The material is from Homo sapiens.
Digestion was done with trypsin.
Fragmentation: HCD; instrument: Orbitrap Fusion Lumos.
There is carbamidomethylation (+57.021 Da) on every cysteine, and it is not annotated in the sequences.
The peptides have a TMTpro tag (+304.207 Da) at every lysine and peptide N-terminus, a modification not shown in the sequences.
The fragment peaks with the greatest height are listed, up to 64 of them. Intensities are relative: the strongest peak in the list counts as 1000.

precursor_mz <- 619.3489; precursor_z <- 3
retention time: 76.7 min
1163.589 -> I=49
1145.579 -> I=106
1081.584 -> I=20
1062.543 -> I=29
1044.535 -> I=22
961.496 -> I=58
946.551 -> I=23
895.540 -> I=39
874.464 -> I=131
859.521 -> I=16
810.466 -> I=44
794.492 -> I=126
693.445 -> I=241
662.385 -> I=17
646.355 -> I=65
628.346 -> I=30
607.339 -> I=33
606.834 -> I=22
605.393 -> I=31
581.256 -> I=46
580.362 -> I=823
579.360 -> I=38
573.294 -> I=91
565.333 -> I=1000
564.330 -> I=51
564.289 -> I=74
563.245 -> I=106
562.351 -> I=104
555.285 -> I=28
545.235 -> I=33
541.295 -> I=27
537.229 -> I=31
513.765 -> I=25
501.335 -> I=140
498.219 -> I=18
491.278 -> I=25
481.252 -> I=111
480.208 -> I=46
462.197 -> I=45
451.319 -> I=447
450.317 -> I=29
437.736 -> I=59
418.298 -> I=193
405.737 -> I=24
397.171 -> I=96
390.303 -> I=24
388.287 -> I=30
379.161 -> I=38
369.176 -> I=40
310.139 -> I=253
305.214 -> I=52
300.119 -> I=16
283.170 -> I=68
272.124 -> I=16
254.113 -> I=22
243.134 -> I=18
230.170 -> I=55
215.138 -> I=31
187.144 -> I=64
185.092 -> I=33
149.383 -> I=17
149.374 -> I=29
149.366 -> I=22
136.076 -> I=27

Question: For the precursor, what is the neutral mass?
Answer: It comes to 1855.025 Da, via (m/z − 1.00728) × 3.

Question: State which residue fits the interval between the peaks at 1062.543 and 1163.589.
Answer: Gap: 101.046 | Match: threonine (T) | Residue mass: 101.048

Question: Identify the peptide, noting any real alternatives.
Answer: LM(+15.99)PPDSTTIEK
Chance of being right: 99%

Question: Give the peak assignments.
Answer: [(451.319, "y1"), (580.362, "y2"), (693.445, "y3"), (794.492, "y4"), (895.540, "y5"), (646.355, "y9++"), (418.298, "b1"), (565.333, "b2"), (662.385, "b3"), (874.464, "b5"), (961.496, "b6"), (1062.543, "b7"), (1163.589, "b8"), (562.351, "y2-H2O"), (501.335, "b2-CH4SO"), (810.466, "b5-CH4SO"), (1044.535, "b7-H2O"), (1145.579, "b8-H2O"), (390.303, "a1"), (187.144, "internal TI-CO"), (215.138, "internal TI"), (243.134, "internal IE"), (300.119, "internal PDS"), (310.139, "internal PPD"), (397.171, "internal PPDS"), (498.219, "internal PPDST"), (305.214, "cleaved tag")]

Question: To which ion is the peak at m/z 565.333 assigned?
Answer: m/z 565.333 = b2; the first 2 residues (LM), charge 1+.

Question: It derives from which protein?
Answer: Ubiquitin carboxyl-terminal hydrolase 9X (USP9X, Q93008), residues 1046 to 1056.